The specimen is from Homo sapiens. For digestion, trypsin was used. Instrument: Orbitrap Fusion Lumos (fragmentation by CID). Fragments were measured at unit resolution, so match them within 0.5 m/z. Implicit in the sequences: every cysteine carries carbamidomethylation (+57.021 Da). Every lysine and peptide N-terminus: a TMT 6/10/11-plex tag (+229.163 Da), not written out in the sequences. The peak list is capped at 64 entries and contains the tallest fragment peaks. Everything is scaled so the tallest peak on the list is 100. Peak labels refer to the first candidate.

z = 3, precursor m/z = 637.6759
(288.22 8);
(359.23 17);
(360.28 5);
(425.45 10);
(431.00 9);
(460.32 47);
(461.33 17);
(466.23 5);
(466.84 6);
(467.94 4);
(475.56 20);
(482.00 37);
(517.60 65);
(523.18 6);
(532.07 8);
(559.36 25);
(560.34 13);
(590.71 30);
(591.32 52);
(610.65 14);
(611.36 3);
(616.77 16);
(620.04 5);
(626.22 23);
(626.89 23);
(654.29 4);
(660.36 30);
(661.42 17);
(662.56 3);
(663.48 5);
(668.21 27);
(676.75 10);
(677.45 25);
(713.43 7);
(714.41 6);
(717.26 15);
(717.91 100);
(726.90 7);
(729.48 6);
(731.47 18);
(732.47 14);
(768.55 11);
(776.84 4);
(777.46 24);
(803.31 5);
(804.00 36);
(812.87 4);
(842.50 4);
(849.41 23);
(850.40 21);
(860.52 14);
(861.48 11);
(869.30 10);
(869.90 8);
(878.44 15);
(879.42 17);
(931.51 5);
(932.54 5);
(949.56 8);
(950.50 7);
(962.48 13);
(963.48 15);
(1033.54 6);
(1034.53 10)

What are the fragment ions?
* 288.22 = y2
* 359.23 = y3
* 460.32 = y4
* 559.36 = y5
* 660.36 = y6
* 731.47 = y7
* 878.44 = y8
* 949.56 = y9
* 475.56 = y9²⁺
* 532.07 = y10²⁺
* 591.32 = b3
* 849.41 = b5
* 962.48 = b6
* 482.00 = b6²⁺
* 1033.54 = b7
* 517.60 = b7²⁺
* 590.71 = b8²⁺
* 626.22 = b9²⁺
* 676.75 = b10²⁺
* 776.84 = b12²⁺
* 713.43 = y7-H2O
* 931.51 = y9-H2O
* 360.28 = y3 13C
* 461.33 = y4 13C

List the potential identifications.
YTPEEIAM[Oxidation]ATVTALR [very high, 99%]

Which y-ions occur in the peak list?
y2, y3, y4, y5, y6, y7, y8, y9 and y10.

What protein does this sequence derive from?
Fructose-bisphosphate aldolase C (ALDOC, P09972), residues 244 to 258.